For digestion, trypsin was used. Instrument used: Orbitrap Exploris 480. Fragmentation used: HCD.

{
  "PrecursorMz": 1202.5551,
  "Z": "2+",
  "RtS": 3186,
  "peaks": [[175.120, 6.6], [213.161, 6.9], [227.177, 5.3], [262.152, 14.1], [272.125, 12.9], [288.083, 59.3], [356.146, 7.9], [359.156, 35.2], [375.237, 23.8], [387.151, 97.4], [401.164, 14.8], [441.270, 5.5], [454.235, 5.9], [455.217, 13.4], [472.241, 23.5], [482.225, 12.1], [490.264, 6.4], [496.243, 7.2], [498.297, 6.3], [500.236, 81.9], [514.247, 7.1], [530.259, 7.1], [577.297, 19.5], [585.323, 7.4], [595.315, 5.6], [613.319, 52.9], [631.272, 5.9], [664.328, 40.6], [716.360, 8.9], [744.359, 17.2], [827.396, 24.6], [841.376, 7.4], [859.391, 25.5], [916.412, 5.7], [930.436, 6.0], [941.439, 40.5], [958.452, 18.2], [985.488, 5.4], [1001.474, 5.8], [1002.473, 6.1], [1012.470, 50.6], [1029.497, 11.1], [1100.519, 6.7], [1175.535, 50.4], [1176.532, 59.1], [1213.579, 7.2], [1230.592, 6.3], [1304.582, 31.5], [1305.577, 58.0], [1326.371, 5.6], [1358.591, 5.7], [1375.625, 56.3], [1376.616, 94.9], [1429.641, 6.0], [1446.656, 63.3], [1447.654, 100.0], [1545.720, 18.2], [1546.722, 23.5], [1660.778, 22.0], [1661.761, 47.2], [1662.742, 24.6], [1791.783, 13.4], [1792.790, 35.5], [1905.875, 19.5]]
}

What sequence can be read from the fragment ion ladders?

Precursor: m/z 1202.5551; charge: 2+; neutral mass: 2403.096 Da.

Take water plus a proton (19.018) as the start and read the y series from the C-terminus:
y1 175.120: +156.102 = R
y2 262.152: +87.032 = S
y3 375.237: +113.085 = L/I
y4 490.264: +115.027 = D
y5 577.297: +87.033 = S
y6 664.328: +87.031 = S
y7 827.396: +163.068 = Y
y8 941.439: +114.043 = N
y9 1012.470: +71.031 = A
y10 1175.535: +163.065 = Y
y11 1304.582: +129.047 = E
y12 1375.625: +71.043 = A
y13 1446.656: +71.031 = A
y14 1545.720: +99.064 = V
y16 1791.783: +246.063 = a gap that fits D + M (order open)
Remainder from the last y ion to MH+: 612.32 = residues left unassigned

With a proton (1.007) as the starting point, the b ladder from the N-terminus reads:
b ion 288.083: +287.076 = residues left unassigned
b ion 387.151: +99.068 = V
b ion 500.236: +113.085 = L/I
b ion 613.319: +113.083 = L/I
b ion 744.359: +131.040 = M
b ion 859.391: +115.032 = D
b ion 958.452: +99.061 = V
b ion 1029.497: +71.045 = A
b ion 1100.519: +71.022 = A

These steps get as far as (287.076 Da)VLLMDVAAEYANYSSDLSR, leaving the gaps open. L is written for L/I.

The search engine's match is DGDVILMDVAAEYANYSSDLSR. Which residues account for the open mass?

DGD weighs 287.075, for the gap of 287.076.
Peptide mass: 2403.090 Da (calculated).

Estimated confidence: high
Assignments:
175.120,y1
262.152,y2
375.237,y3
490.264,y4
577.297,y5
664.328,y6
827.396,y7
941.439,y8
1012.470,y9
1175.535,y10
1304.582,y11
1375.625,y12
1446.656,y13
1545.720,y14
1791.783,y16
288.083,b3
387.151,b4
500.236,b5
613.319,b6
744.359,b7
859.391,b8
958.452,b9
1029.497,b10
1100.519,b11
1358.591,y12-NH3
1429.641,y13-NH3
482.225,b5-H2O
595.315,b6-H2O
841.376,b8-H2O
359.156,a4
472.241,a5
585.323,a6
213.161,internal-VI
227.177,internal-IL
272.125,internal-GDV
441.270,internal-DVIL
1176.532,y10 13C
1447.654,y13 13C
1546.722,y14 13C